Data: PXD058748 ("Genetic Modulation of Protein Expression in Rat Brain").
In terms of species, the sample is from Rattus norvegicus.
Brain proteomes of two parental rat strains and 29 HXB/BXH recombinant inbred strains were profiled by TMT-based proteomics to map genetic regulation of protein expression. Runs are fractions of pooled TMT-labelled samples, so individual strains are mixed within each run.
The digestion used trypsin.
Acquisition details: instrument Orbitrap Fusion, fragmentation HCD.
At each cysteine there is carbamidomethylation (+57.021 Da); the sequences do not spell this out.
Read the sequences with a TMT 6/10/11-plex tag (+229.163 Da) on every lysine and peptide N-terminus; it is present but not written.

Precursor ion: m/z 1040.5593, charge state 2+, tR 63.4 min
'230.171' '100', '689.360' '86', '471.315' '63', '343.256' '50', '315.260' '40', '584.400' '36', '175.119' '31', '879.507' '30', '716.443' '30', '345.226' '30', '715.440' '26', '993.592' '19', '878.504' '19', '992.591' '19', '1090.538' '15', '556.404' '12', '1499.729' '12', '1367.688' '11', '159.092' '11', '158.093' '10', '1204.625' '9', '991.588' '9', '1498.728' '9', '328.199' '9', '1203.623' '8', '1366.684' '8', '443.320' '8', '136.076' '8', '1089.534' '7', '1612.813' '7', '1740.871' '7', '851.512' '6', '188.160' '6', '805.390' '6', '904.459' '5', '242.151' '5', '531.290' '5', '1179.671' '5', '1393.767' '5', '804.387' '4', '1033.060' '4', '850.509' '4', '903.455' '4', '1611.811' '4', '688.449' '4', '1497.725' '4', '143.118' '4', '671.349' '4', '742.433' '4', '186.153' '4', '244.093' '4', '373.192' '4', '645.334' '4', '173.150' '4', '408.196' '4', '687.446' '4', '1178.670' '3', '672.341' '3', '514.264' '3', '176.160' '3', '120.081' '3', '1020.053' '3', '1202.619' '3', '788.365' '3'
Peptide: IQLMYIWVDGTGEGLR - 99%
Molecular formula: C92[13C]4H151N22[15N]O26S | Mass error: +0.7 ppm | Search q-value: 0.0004 | Precursor neutral mass: 2079.104 Da | Order taken from the database: G10-T11, G12-E13, G14-L15
Fragment annotation:
- 175.119: y1
- 345.226: y3
- 531.290: y5
- 689.360: y7
- 804.387: y8
- 903.455: y9
- 1089.534: y10
- 1202.619: y11
- 343.256: b1
- 471.315: b2
- 584.400: b3
- 715.440: b4
- 878.504: b5
- 991.588: b6
- 158.093: y1-NH3
- 328.199: y3-NH3
- 514.264: y5-NH3
- 671.349: y7-H2O
- 315.260: a1
- 443.320: a2
- 556.404: a3
- 687.446: a4
- 850.509: a5
- 242.151: internal QL
- 244.093: internal GEG
- 373.192: internal QLM
- 408.196: internal LMY
- 136.076: imm. Y
- 159.092: imm. W
- 230.171: intact tag